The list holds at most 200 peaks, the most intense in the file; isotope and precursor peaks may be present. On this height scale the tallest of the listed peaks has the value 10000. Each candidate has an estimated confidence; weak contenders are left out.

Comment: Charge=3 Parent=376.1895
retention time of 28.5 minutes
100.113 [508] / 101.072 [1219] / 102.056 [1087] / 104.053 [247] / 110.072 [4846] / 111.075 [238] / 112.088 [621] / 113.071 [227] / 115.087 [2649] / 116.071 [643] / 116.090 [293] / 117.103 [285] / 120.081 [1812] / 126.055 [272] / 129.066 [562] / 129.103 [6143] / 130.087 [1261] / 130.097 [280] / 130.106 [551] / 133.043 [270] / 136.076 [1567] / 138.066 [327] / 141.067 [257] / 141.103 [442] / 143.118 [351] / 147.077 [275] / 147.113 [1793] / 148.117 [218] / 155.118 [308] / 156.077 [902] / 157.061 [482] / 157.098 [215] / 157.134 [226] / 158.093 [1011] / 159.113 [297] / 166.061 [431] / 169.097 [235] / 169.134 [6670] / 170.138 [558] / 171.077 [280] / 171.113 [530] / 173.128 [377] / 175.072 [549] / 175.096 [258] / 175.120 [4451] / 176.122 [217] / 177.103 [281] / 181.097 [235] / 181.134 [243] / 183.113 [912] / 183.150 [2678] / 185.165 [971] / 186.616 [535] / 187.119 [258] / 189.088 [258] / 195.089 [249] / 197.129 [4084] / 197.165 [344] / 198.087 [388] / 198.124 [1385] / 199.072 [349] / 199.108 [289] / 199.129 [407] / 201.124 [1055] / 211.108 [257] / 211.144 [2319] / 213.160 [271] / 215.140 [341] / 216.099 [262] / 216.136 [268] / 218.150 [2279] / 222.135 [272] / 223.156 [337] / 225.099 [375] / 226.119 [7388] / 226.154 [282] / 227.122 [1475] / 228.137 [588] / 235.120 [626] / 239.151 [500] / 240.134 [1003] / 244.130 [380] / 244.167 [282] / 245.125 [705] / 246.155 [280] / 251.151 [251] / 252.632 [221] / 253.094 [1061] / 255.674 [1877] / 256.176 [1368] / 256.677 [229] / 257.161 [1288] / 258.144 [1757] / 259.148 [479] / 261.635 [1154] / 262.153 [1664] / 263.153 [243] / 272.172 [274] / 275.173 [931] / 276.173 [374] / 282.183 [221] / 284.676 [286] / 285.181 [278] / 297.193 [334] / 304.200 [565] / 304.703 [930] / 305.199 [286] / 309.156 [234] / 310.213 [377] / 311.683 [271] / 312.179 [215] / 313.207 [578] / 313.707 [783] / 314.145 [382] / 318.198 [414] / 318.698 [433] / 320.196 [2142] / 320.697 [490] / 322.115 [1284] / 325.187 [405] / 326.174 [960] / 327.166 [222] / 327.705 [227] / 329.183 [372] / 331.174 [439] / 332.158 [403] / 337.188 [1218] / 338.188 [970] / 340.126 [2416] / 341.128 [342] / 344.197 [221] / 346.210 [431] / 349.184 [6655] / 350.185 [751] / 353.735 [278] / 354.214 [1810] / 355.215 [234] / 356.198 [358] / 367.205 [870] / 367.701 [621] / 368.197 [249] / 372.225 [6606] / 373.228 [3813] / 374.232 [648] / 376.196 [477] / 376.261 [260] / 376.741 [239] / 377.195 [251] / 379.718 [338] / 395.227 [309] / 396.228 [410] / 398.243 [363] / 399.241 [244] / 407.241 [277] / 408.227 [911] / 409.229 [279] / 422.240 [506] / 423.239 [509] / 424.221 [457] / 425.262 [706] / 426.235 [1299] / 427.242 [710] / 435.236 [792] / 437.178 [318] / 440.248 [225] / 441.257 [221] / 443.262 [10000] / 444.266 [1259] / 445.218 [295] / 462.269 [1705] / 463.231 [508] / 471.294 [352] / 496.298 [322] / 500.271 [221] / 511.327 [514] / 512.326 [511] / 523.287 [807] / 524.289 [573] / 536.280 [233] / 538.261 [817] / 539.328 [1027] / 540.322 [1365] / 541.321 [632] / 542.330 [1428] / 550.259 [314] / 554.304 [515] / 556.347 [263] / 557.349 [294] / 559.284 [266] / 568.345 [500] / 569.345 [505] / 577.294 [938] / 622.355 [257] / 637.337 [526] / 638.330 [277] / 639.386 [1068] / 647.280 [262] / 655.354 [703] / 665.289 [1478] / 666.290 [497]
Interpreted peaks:
- y1, 175.120
- y2, 262.153
- y3, 349.184
- y3 2+, 175.096
- y4, 462.269
- y5, 577.294
- b3, 340.126
- b4, 437.178
- b5, 550.259
- b6, 665.289
- y1-NH3, 158.093
- y2-NH3, 245.125
- y3-H2O, 331.174
- y3-NH3, 332.158
- y5-H2O, 559.284
- b3-H2O, 322.115
- b6-H2O, 647.280
- a2, 175.072
- int. PID, 326.174
- int. DHPI, 463.231
- imm(H), 110.072
- imm(R-NH3), 112.088
- imm(H) isotope, 111.075
- y1 isotope, 176.122
- y2 isotope, 263.153
- b3 isotope, 341.128
- y3 isotope, 350.185
- b6 isotope, 666.290
Assignment: SDHPIDISSR
Probability correct: 99%
Mods: none
Calculated monoisotopic mass: 1125.5415 Da
Precursor mass error: +4.6 ppm
Matched intensity: 19%
Bond coverage: 7 of 9
Observed mass: 1125.547 Da

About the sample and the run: The protease here was trypsin. MS/MS on Q Exactive, fragmentation by HCD.